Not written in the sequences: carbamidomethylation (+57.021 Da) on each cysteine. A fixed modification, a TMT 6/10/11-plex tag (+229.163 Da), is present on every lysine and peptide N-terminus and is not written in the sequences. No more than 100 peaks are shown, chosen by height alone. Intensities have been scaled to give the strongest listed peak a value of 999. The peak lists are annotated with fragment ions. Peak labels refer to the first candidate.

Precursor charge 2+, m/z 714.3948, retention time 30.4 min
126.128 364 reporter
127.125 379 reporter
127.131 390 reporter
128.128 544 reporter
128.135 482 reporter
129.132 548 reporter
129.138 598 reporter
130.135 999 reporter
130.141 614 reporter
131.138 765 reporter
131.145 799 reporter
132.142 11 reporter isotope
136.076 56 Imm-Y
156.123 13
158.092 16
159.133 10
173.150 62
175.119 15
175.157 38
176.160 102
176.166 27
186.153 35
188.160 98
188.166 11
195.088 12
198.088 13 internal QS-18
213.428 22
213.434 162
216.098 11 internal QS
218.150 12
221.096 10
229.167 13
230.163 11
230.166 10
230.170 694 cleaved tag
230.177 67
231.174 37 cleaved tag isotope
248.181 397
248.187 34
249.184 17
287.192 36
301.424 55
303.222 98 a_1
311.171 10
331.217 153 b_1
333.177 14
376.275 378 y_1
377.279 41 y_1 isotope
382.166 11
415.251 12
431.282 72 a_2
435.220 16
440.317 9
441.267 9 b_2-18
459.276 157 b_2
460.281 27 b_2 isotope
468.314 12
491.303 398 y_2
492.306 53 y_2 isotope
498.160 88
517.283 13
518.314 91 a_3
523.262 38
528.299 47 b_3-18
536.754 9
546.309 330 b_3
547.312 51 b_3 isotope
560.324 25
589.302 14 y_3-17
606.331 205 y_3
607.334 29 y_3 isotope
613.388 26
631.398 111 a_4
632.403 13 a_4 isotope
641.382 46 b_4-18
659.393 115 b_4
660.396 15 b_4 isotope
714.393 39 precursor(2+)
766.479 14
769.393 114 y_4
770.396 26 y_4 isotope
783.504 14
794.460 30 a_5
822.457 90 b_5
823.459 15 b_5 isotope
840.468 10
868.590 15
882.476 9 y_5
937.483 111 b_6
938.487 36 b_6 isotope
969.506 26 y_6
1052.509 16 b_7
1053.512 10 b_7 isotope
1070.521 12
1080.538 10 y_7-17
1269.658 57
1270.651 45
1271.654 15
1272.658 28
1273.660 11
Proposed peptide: TQSIYDDK
Confidence: confident
Modifications: only the fixed ones | Monoisotopic mass: 1426.7710 Da | Precursor mass error: +2.9 ppm | Explained intensity: 85% | Cleavages seen: 7 of 7 | Observed mass: 1426.775 Da

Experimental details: The biological source of the sample is Mus musculus. The sample: run type: fraction series; material: hippocampus; time: 12 months of age; extract: RIPA-insoluble fraction (8 M urea, 2% SDS); tmt mix: wild type and N40K transgenic; fraction: 35. Protein cleavage by trypsin. Tandem mass spectra were obtained on Q Exactive HF by means of HCD fragmentation.